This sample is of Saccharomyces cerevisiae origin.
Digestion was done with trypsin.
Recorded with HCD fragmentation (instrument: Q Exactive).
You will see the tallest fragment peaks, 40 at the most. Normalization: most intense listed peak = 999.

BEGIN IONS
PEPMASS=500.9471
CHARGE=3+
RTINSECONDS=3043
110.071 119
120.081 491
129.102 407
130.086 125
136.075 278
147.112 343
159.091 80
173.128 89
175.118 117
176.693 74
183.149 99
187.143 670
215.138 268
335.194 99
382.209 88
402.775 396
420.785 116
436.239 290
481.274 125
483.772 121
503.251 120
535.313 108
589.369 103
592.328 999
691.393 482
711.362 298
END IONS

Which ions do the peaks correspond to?
147.112 y1+ | 335.194 y3+ | 436.239 y4+ | 535.313 y5+ | 592.328 y6+ | 691.393 y7+ | 481.274 y10++ | 215.138 b2+ | 711.362 b7+ | 129.102 y1-H2O+ | 130.086 y1-NH3+ | 187.143 a2+ | 382.209 internal PLGN

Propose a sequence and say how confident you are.
1) TLDPLGNVVGVTSTK: 0.99

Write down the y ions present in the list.
y1, y3, y4, y5, y6, y7 and y10.

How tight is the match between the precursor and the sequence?
Since the calculated m/z is 500.9471, the error works out to 0.0 ppm.

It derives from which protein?
ATP-dependent 6-phosphofructokinase subunit beta (PFK2, P16862), residues 130 to 144.